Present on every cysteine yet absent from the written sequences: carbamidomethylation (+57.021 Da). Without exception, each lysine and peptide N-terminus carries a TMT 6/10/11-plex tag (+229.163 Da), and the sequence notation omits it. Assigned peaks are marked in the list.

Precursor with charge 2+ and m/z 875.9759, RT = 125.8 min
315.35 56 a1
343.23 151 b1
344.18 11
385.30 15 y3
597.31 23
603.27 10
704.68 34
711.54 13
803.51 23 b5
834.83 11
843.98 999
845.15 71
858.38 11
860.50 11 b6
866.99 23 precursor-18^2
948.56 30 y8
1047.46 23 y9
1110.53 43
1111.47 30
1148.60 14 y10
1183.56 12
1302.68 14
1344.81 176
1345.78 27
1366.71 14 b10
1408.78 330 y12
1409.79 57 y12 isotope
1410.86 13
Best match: IPYTVGVM[+15.9949]MELPR
Certainty: 55%
Alternatives: IPYTVGVMM[+15.9949]ELPR (45%)

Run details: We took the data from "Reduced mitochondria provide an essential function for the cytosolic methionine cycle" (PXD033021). Biological source: Paratrimastix pyriformis. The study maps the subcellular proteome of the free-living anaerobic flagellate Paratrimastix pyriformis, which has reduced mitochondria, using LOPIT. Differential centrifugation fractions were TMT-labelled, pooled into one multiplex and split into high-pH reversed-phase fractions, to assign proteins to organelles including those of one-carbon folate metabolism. Recorded for this sample: material: cells; tmt channels: differential centrifugation subcellular fractions (LOPIT). Cleavage enzyme: trypsin. Instrument: Orbitrap Fusion, CID. Fragment tolerance: 0.5 m/z.